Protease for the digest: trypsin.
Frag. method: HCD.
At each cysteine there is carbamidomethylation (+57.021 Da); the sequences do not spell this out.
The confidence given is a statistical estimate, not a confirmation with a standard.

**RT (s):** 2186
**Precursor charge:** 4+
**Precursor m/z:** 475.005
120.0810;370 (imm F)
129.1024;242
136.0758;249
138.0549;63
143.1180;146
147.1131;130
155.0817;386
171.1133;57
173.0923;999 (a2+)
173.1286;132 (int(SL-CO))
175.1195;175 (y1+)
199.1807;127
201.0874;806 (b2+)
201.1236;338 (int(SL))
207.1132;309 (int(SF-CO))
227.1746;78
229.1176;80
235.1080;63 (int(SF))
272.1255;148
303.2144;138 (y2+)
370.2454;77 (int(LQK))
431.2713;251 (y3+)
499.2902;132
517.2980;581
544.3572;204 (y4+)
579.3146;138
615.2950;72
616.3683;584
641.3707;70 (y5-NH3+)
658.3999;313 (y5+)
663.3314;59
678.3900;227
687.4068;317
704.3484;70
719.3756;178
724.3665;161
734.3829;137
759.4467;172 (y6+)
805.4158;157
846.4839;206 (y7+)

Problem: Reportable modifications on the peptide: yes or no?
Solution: Yes, it is modified: oxidation on M4.

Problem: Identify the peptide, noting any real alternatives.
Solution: AEIM(+15.99)RSLSFSTNLQKR (confidence 99%)

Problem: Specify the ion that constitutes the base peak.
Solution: What appears at m/z 173.0923 is a2+, namely the first 2 residues (AE), charge 1+, minus CO.

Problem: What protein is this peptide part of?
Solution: Interferon alpha-10 (IFNA10, P01566), residues 169 to 184; it is shared, with other genes numbering 2.

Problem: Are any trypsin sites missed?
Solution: The peptide has 2, after R5 and K15.